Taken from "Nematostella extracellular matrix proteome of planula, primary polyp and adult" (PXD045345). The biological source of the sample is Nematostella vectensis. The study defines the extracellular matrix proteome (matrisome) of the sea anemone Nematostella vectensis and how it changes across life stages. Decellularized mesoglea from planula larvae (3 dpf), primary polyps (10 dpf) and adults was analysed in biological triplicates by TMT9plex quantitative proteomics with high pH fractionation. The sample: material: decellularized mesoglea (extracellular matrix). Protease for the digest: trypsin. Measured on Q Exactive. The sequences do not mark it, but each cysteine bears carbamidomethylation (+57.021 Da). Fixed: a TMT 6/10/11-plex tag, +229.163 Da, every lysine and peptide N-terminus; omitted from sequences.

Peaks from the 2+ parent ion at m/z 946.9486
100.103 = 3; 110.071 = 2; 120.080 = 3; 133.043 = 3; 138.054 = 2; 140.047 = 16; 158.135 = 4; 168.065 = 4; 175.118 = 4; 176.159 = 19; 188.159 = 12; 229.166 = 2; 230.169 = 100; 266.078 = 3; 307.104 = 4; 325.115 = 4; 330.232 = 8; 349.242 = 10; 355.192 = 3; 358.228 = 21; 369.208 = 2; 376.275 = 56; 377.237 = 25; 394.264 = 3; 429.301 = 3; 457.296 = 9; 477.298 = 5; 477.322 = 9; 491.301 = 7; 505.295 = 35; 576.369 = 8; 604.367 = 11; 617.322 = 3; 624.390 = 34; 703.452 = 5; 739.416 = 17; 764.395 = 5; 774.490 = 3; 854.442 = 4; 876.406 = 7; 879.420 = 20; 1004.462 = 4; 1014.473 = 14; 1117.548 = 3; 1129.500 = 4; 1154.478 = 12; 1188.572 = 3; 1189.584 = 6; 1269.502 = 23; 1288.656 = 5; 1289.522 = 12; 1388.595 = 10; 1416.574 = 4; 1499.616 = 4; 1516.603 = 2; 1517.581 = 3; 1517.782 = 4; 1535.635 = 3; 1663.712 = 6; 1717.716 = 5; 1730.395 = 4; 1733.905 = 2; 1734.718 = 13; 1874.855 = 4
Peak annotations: {"y1 +K": 376.275, "y2 +T": 477.322, "y3 +F": 624.390, "y4 +D": 739.416, "y5 +D": 854.442, "y6 +C": 1014.473, "y7 +D": 1129.500, "y8 +C": 1289.522, "y9 +V": 1388.595, "b1 +F": 377.237, "b2 +Q": 505.295, "b3 +V": 604.367, "b4 +C": 764.395, "b5 +D": 879.420, "b7 +CD": 1154.478, "b8 +D": 1269.502, "b9 +F": 1416.574, "b10-H2O": 1499.616, "a1": 349.242, "a2": 477.298, "a3": 576.369, "F immonium": 120.080, "C(cam) immonium": 133.043, "tag ion": 230.169}
Top hit: FQVCDCDDFTK
Probability correct: 0.99
Modifications: only the fixed ones; Elemental formula: C76[13C]8H127N17[15N]2O26S2; Calculated mass: 1891.8850 Da; Precursor error: -1.3 ppm; Matched intensity: 66%; Bonds covered: 10 of 10; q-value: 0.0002; From protein: EF-hand domain-containing family member C2 (NEMVEDRAFT_v1g193638, A7SUE4); Position in protein: 348-358; Protein's organism: Nematostella vectensis; Order taken from the database: none